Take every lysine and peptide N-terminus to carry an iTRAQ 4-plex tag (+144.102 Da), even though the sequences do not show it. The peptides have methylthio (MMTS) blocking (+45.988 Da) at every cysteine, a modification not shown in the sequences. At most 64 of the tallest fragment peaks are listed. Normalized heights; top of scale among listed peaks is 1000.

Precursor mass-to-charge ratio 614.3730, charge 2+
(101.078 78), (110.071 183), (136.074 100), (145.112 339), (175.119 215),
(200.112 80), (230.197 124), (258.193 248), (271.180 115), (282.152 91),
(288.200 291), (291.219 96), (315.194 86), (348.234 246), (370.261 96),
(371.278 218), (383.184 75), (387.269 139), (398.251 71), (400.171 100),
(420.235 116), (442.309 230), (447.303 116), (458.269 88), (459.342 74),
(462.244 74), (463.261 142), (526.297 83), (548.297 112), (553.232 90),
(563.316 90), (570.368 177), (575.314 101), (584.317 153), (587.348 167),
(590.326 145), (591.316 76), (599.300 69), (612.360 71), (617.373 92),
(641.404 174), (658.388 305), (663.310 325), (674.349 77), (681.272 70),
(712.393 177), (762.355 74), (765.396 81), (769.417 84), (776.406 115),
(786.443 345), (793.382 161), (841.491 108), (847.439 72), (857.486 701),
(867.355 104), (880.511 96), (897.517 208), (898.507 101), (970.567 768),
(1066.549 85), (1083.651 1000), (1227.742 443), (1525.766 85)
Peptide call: LLAQAAEVLR [very high, 99%]
Mods: only the fixed ones; Precursor error: -12.5 ppm; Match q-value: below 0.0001; Source protein: Threonylcarbamoyl-AMP synthase (DN052_00495, A0A2W1K3Z7); Protein's organism: Acidithiobacillus ferrooxidans; Order taken from the database: A6-E7
Assignments:
y1 175.119
a1 230.197
b1 258.193
y2-NH3 271.180
y2 288.200
b2 371.278
y3 387.269
y8-H2O(2+) 420.235
b3 442.309
b4 570.368
y5 587.348
b5 641.404
y6 658.388
y7-NH3 769.417
y7 786.443
b7 841.491
y8 857.486
y9 970.567

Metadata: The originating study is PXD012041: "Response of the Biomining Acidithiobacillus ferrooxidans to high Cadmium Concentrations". This sample is of Acidithiobacillus ferrooxidans ATCC 53993 origin. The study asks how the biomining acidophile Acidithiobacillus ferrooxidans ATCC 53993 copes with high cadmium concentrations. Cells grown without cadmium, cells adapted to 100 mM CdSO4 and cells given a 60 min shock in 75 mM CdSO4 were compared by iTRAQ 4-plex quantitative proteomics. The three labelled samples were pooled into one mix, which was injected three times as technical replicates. Sample conditions: strain: ATCC 53993; material: cells; itraq mix: control (114), adapted to 100 mM CdSO4 (115), 60 min shock in 75 mM CdSO4 (116). Digestion enzyme: trypsin. The mass spectrometer used for acquisition was TripleTOF 5600.